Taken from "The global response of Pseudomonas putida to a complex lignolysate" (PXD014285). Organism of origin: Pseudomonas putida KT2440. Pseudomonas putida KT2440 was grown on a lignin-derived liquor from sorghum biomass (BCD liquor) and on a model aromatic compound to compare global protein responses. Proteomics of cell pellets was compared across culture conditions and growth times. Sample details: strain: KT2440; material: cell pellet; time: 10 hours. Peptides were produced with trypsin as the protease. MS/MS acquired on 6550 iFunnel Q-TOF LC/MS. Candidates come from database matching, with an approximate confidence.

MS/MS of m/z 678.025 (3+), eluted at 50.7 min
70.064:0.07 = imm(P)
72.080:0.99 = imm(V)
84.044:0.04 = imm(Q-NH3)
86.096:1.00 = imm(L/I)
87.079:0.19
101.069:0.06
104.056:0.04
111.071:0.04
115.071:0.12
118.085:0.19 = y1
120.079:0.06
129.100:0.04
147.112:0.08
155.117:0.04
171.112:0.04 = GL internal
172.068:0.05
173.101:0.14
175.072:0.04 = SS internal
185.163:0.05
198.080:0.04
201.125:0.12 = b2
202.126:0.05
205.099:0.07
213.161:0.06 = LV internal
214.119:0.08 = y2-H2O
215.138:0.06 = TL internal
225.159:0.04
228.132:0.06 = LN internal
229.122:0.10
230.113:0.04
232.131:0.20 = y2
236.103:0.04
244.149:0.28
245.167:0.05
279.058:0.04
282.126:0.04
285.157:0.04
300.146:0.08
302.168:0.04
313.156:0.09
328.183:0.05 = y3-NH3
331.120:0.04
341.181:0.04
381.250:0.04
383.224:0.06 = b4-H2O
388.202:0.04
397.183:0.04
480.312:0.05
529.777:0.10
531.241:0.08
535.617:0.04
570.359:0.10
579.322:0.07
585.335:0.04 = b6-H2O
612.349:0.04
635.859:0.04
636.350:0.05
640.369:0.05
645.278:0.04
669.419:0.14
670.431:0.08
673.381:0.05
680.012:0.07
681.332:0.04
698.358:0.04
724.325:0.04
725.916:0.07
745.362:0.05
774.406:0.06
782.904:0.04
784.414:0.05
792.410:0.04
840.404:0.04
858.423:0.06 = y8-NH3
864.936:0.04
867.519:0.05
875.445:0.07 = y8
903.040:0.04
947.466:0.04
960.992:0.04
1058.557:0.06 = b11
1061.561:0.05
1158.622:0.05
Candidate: VTLSTTMGPGLVIDQSSLNV (90%)
Share of listed intensity explained: 46%
Bond coverage: 5 of 19
Source protein: Large ribosomal subunit protein uL1 (rplA, Q88QP4)
Position in protein: 212-231
Taxon: Pseudomonas putida
Neutral mass: 2031.053 Da